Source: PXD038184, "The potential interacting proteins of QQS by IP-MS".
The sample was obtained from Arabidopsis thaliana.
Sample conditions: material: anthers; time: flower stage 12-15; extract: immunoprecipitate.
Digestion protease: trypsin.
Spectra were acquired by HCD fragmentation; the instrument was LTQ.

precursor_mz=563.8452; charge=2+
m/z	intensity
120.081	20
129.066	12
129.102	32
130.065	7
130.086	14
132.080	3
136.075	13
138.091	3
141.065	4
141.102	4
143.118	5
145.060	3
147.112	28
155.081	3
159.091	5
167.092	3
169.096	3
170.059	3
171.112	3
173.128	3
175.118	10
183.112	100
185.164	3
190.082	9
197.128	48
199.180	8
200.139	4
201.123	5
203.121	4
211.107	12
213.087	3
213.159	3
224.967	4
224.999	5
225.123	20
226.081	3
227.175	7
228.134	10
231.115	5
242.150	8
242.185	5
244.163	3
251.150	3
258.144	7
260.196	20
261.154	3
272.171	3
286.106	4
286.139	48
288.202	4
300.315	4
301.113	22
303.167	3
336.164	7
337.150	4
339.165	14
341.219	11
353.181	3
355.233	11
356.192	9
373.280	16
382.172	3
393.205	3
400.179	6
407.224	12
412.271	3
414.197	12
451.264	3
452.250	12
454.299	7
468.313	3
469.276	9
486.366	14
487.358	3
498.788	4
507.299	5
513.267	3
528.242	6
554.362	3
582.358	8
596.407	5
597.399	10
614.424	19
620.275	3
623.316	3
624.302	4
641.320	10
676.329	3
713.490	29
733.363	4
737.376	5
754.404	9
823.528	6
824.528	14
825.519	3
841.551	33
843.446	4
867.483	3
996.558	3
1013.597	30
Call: LD[+57.0215]QVQLLLK (0.70)
Neutral mass: 1125.676 Da
Annotated peaks: y1-H2O at 129.10; y1-NH3 at 130.09; y1 at 147.11; y2-H2O at 242.19; a2 at 258.14; y2 at 260.20; b2 at 286.14; internal VQL at 341.22; internal QLL at 355.23; internal QVQ at 356.19; y3 at 373.28; internal D[+57.0215]QV at 400.18; b3 at 414.20; internal VQLL at 454.30; internal QLLL at 468.31; internal QVQL at 469.28; y4 at 486.37; y8-NH3 2+ at 498.79; y8 2+ at 507.30; b4 at 513.27; internal D[+57.0215]QVQ at 528.24; y5-NH3 at 597.40; y5 at 614.42; b5-H2O at 623.32; b5-NH3 at 624.30; b5 at 641.32; y6 at 713.49; b6-NH3 at 737.38; b6 at 754.40; y7-NH3 at 824.53; y7 at 841.55; b7 at 867.48; y8-NH3 at 996.56; y8 at 1013.60